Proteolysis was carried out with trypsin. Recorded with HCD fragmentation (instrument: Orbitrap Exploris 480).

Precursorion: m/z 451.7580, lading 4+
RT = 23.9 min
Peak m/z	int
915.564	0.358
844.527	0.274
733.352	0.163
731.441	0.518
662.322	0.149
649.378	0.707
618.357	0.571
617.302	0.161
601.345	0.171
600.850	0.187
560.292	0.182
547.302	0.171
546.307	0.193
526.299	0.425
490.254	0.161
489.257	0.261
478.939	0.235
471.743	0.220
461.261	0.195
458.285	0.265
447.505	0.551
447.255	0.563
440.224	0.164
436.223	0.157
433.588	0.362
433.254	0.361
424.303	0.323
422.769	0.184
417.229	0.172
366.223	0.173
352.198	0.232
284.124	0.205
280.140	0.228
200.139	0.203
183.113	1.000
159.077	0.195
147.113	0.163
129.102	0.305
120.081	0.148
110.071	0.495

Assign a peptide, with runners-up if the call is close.
QVAAHPDAVALIVRSEK, 99%

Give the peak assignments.
| m/z | ion |
|---|---|
| 649.38 | y12^2 |
| 618.36 | y5 |
| 447.26 | prec-H2O^4 |
| 447.51 | prec-NH3^4 |
| 731.44 | y6 |
| 110.07 | immonium H |
| 526.30 | y15^3 |
| 433.59 | y12^3+i |
| 433.25 | y12^3 |
| 915.56 | y8 |
| 129.10 | y1-H2O |
| 844.53 | y7 |
| 458.29 | y8^2 |
| 489.26 | b5-H2O |
| 478.94 | y13^3 |
| 352.20 | b4-H2O |
| 280.14 | int. AAH |
| 471.74 | b10-H2O^2 |
| 284.12 | int. PDA |
| 200.14 | a2 |
| 600.85 | y11^2 |
| 422.77 | y7^2 |
| 366.22 | y6^2 |
| 147.11 | y1 |
| 436.22 | b9-H2O^2 |